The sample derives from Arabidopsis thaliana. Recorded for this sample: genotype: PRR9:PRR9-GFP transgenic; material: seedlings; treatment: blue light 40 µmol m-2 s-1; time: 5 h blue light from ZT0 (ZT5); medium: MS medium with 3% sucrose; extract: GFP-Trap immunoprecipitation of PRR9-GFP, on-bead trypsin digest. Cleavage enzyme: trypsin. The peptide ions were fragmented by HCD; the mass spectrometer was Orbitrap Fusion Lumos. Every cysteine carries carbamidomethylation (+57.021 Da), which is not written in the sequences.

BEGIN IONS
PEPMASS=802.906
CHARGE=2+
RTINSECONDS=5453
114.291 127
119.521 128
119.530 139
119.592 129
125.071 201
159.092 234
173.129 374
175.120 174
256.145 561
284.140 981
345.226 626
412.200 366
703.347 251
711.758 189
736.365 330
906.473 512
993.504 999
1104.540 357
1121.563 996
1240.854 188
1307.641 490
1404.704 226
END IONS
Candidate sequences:
1) SLPWQSGLFEDGLR, 99%
Modified residues: none
Molecular formula: C73H109N19O22
Calculated mass: 1603.7995 Da
Explained intensity: 84%
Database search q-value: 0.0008
Order taken from the database: S1-L2, G7-L8, F9-D11, G12-L13
Peak identities: 159.092 -> imm W, 173.129 -> a(2), 175.120 -> y(1), 256.145 -> int(PW-28), 284.140 -> int(PW), 345.226 -> y(3), 412.200 -> int(PWQ), 736.365 -> y(6), 906.473 -> y(8), 993.504 -> y(9), 1104.540 -> y(10)-17, 1121.563 -> y(10), 1307.641 -> y(11), 1404.704 -> y(12)